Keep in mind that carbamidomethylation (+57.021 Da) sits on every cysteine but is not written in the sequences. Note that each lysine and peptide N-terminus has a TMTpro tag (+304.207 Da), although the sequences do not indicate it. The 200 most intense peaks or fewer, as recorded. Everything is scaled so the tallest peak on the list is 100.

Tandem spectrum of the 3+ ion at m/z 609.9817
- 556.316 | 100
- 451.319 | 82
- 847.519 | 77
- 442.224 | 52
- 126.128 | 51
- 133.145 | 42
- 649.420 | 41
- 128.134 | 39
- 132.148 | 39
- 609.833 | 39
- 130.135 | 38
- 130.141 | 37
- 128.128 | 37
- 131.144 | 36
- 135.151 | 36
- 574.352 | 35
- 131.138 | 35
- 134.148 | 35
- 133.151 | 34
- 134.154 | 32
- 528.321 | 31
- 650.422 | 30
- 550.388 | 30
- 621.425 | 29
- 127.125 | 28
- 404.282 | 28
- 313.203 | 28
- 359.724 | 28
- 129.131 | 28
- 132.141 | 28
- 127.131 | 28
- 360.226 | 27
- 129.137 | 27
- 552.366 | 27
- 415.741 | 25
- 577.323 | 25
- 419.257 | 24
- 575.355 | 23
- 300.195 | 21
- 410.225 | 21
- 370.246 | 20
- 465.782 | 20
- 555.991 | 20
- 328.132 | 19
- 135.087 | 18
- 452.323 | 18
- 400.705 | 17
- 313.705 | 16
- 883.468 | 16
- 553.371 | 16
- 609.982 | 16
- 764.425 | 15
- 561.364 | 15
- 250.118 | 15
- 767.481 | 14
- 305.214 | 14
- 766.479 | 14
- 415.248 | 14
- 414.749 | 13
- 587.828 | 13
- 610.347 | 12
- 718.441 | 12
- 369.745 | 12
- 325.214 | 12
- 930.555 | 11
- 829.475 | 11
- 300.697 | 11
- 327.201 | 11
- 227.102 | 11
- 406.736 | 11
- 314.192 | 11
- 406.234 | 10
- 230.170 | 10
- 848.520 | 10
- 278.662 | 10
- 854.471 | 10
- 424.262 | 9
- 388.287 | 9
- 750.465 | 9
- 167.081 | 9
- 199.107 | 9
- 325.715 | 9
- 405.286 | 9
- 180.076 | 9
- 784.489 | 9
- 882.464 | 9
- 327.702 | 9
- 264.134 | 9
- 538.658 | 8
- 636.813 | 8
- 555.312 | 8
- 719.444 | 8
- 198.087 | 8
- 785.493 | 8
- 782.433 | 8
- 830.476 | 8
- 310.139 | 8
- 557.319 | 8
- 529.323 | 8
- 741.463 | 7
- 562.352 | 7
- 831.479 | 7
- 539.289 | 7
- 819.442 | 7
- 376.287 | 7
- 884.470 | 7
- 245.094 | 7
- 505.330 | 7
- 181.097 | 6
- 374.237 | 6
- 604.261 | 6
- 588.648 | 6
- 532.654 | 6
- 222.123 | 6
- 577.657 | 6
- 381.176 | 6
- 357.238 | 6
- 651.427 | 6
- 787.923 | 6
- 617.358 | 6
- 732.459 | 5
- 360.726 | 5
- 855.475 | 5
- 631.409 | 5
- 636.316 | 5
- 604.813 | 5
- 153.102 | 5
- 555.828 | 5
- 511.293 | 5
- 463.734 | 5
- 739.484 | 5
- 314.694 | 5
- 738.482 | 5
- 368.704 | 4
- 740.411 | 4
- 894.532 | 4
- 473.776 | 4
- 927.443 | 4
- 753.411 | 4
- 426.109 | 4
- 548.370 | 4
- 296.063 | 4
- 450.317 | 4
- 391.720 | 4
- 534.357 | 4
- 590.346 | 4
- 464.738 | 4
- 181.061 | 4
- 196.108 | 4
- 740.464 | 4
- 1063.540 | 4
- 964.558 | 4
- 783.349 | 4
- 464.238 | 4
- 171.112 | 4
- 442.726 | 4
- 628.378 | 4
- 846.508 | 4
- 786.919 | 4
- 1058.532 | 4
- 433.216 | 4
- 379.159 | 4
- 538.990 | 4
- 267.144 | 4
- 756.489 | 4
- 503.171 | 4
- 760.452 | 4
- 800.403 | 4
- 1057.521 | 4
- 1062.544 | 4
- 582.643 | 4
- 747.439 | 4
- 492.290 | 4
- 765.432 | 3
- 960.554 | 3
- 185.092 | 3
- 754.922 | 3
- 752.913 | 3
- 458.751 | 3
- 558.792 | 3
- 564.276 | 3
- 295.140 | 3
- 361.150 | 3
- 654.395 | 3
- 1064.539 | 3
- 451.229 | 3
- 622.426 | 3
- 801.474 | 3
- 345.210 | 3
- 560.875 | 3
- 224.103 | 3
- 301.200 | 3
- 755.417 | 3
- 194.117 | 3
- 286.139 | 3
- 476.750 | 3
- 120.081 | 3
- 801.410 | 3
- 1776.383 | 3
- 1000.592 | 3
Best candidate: NHPM[Oxidation]T[Phospho]PEAVK (high, 99%)
Calculated monoisotopic mass: 1826.9247 Da
Intensity explained: 50%
Bonds covered: 8 of 9
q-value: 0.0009
Measured neutral mass: 1826.923 Da
Stretches of unproven order: P3-M4
Marked peaks:
- y1+, 451.319
- y2+, 550.388
- y3+, 621.425
- y4+, 750.465
- y5+, 847.519
- y5++, 424.262
- y8++, 636.813
- b1+, 419.257
- b2+, 556.316
- b2++, 278.662
- b4+, 800.403
- b4++, 400.705
- b7++, 604.261
- y4-H2O+, 732.459
- y6-H3PO4+, 930.555
- y6-H3PO4++, 465.782
- y8-H3PO4++, 587.828
- y8-CH4SO++, 604.813
- b2-NH3+, 539.289
- b5-H3PO4++, 442.224
- a2+, 528.321
- prec-H3PO4+++, 577.323
- prec-CH4SO+++, 588.648
- prec+++, 609.982
- internal PM[Oxidation]T[Phospho], 426.109
- cleaved tag, 305.214
- tag reporter, 126.128
- tag reporter, 127.125
- tag reporter, 127.131
- tag reporter, 128.128
- tag reporter, 128.134
- tag reporter, 129.131
- tag reporter, 129.137
- tag reporter, 130.135
- tag reporter, 130.141
- tag reporter, 131.138
- tag reporter, 131.144
- tag reporter, 132.141
- tag reporter, 132.148
- tag reporter, 133.145
- tag reporter, 133.151
- tag reporter, 134.148
- tag reporter, 134.154
- tag reporter, 135.151
- b5-H3PO4++ isotope, 442.726
- y1+ isotope, 452.323
- a2+ isotope, 529.323
- b2+ isotope, 557.319
- prec-H3PO4+++ isotope, 577.657
- y3+ isotope, 622.426
- b4+ isotope, 801.410
- y5+ isotope, 848.520

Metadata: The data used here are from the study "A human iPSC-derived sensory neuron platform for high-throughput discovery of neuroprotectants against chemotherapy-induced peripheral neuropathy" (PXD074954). Species: Homo sapiens. Sample details: run type: fraction series; extract: Fe-NTA phosphopeptide enrichment; fraction: 16. Cleaved with trypsin. Fragment spectra were generated by HCD and measured on Orbitrap Ascend.